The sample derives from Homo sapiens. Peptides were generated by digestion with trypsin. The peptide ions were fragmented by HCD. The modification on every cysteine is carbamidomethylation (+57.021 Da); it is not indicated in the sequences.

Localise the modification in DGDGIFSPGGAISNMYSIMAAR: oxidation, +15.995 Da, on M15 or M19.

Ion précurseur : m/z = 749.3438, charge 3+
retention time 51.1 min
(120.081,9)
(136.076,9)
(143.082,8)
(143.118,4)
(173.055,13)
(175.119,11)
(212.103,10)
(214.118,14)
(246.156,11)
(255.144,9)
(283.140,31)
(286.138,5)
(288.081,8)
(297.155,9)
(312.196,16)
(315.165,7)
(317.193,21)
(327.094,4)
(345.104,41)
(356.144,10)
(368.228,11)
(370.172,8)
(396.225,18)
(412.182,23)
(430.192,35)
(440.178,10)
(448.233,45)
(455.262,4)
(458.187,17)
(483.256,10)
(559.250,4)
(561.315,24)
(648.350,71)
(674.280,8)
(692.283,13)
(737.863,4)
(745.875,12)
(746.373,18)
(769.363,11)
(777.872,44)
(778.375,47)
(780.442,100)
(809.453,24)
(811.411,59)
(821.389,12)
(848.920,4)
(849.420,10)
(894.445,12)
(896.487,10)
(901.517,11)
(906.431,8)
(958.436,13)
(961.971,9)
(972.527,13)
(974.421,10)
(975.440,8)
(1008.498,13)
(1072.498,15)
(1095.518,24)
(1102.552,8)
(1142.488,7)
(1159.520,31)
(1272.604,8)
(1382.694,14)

The site is M15: DGDGIFSPGGAISNM[Oxidation]YSIMAAR. Placement on M15 fits y(4) at 448.233, y(6) at 648.350 and y(7) at 811.411; placement on M19 does not.

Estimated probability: 99%
Labelled peaks:
* 120.081 = immonium F
* 136.076 = immonium Y
* 143.082 = int(AA)
* 173.055 = b(2)
* 175.119 = y(1)
* 212.103 = int(PGG)
* 246.156 = y(2)
* 283.140 = int(PGGA)
* 286.138 = int(DGI)
* 288.081 = b(3)
* 297.155 = int(ISN-H2O)
* 315.165 = int(ISN)
* 317.193 = y(3)
* 327.094 = b(4)-H2O
* 345.104 = b(4)
* 396.225 = int(PGGAI)
* 430.192 = a(5)
* 440.178 = b(5)-H2O
* 448.233 = y(4)
* 458.187 = b(5)
* 483.256 = int(PGGAIS)
* 561.315 = y(5)
* 648.350 = y(6)
* 674.280 = b(7)-H2O
* 692.283 = b(7)
* 745.875 = y(15)-CH4SO^2
* 746.373 = y(15)-CH4SO^2 isotope
* 769.363 = y(15)-NH3^2
* 777.872 = y(15)^2
* 778.375 = y(15)^2 isotope
* 811.411 = y(7)
* 821.389 = y(16)^2
* 894.445 = y(8)-CH4SO
* 974.421 = b(11)
* 1008.498 = y(9)-CH4SO
* 1072.498 = y(9)
* 1095.518 = y(10)-CH4SO
* 1142.488 = y(10)-NH3
* 1159.520 = y(10)
* 1272.604 = y(11)